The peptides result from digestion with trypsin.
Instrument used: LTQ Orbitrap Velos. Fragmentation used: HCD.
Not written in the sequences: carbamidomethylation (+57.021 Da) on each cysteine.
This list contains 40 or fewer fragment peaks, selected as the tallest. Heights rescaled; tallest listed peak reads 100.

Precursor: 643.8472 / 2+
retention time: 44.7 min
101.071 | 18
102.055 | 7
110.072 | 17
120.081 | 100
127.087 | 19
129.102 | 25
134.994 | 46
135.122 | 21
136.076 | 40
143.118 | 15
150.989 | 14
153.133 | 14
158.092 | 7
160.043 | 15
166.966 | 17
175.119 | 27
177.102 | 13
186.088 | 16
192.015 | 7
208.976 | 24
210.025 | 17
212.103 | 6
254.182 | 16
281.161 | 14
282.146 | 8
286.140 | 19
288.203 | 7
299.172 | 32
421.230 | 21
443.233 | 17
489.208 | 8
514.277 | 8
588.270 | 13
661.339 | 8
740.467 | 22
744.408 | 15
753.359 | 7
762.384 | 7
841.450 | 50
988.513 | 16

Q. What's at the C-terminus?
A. K, lysine.

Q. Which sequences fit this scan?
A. QGLFPNNYVTK[Label:13C(6)]
Conf.: 99%

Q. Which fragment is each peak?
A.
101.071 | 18 [a1]
102.055 | 7 [?]
110.072 | 17 [?]
120.081 | 100 [immonium F]
127.087 | 19 [?]
129.102 | 25 [?]
134.994 | 46 [?]
135.122 | 21 [y1-H2O]
136.076 | 40 [immonium Y]
143.118 | 15 [?]
150.989 | 14 [?]
153.133 | 14 [y1]
158.092 | 7 [a2]
160.043 | 15 [?]
166.966 | 17 [?]
175.119 | 27 [?]
177.102 | 13 [?]
186.088 | 16 [b2]
192.015 | 7 [?]
208.976 | 24 [?]
210.025 | 17 [?]
212.103 | 6 [PN internal]
254.182 | 16 [y2]
281.161 | 14 [b3-H2O]
282.146 | 8 [b3-NH3]
286.140 | 19 [?]
288.203 | 7 [?]
299.172 | 32 [b3]
421.230 | 21 [y7^2+]
443.233 | 17 [?]
489.208 | 8 [PNNY internal]
514.277 | 8 [?]
588.270 | 13 [?]
661.339 | 8 [?]
740.467 | 22 [?]
744.408 | 15 [y6]
753.359 | 7 [b7-H2O]
762.384 | 7 [?]
841.450 | 50 [y7]
988.513 | 16 [y8]

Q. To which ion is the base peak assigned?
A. m/z 120.081, ion immonium F, the immonium ion of phenylalanine.

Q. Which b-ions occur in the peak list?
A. b2 and b3.